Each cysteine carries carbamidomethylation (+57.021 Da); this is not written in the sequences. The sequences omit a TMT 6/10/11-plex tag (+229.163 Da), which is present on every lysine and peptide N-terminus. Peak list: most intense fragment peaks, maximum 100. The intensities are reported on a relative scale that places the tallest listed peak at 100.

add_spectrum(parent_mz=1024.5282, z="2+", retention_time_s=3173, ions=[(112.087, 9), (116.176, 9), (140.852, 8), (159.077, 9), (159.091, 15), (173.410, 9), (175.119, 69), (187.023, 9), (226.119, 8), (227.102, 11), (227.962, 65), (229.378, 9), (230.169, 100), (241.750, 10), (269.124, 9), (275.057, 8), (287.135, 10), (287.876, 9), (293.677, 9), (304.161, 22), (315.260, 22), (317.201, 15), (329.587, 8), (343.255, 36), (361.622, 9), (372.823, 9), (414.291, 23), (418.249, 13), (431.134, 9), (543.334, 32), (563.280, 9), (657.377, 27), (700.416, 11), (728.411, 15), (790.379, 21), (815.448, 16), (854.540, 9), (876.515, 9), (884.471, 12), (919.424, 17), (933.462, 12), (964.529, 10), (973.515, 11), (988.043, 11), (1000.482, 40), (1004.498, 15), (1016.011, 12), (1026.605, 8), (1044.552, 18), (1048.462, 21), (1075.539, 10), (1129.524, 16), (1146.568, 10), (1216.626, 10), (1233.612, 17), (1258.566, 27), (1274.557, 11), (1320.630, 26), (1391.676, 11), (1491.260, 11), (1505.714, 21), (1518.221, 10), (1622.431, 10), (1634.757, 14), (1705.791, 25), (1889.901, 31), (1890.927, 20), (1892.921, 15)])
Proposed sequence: LAENASSAAATGQTLEER
Match confidence: 99%
Calculated mass: 2047.0385 Da | Error: +1.6 ppm | Backbone bonds with an ion: 13 of 17
Peak labels: 175.119 y1; 304.161 y2; 933.462 y8; 1004.498 y9; 1075.539 y10; 1146.568 y11; 1233.612 y12; 1320.630 y13; 1391.676 y14; 1505.714 y15; 1634.757 y16; 1705.791 y17; 343.255 b1; 414.291 b2; 543.334 b3; 657.377 b4; 728.411 b5; 815.448 b6; 973.515 b8; 1044.552 b9; 1216.626 b11; 287.135 y2-NH3; 884.471 b7-H2O; 315.260 a1; 700.416 a5; 1016.011 prec-NH3++; 159.077 AS internal; 112.087 imm(R-NH3); 230.169 cleaved tag

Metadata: The specimen is from Drosophila melanogaster. Recorded for this sample: material: embryos; time: 18-24 h after egg laying; extract: anti-HA immunoprecipitation; mixed conditions: BRWD3-HA IP and Oregon-R control IP, 3 replicates each. Digestion of the proteins employed trypsin. The peptide ions were fragmented by HCD; the mass spectrometer was Orbitrap Fusion.